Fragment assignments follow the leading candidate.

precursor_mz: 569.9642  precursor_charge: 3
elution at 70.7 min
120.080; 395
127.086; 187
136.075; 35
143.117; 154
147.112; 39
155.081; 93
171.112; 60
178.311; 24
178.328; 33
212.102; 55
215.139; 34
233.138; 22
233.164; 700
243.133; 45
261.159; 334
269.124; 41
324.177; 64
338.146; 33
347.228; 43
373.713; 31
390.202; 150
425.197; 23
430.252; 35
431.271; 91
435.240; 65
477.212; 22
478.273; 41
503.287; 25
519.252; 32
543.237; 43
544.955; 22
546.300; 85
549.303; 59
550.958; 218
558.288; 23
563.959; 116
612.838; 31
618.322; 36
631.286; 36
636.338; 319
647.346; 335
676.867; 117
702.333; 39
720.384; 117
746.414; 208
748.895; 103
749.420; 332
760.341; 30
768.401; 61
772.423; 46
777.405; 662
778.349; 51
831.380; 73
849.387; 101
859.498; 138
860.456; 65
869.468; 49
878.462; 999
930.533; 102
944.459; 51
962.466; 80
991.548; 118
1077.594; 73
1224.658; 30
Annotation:
- y(1), 147.112
- y(4), 431.271
- y(5), 546.300
- y(6), 647.346
- y(6)++, 324.177
- y(7), 746.414
- y(7)++, 373.713
- y(8), 859.498
- y(8)++, 430.252
- y(9), 930.533
- y(10), 1077.594
- y(11)++, 612.838
- y(13)++, 676.867
- y(14)++, 720.384
- y(15)++, 748.895
- y(16)++, 777.405
- y(17)+++, 550.958
- b(2), 155.081
- b(3), 212.102
- b(4), 269.124
- b(8), 631.286
- b(9), 778.349
- b(10), 849.387
- b(11), 962.466
- y(16)-H2O++, 768.401
- b(5)-H2O, 338.146
- b(9)-H2O, 760.341
- b(10)-H2O, 831.380
- b(11)-H2O, 944.459
- a(2), 127.086
- precursor-H2O+++, 563.959
- Imm-F, 120.080
ID: GPGGSGAFFALVTDAGRK
Confidence in the match: firm, 99%
Chemical formula: C76H118N22O23 | Error: -1.9 ppm | Cleavages seen: 14 of 17 | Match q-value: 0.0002

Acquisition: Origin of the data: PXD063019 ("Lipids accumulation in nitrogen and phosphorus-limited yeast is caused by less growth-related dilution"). Species listed for the study: Yarrowia lipolytica and Rhodotorula toruloides. Recorded for this sample: strain: IFO0880; material: cells; method: label-free data-dependent acquisition, Orbitrap Fusion Lumos. Digestion was done with trypsin. Fragmentation method: HCD.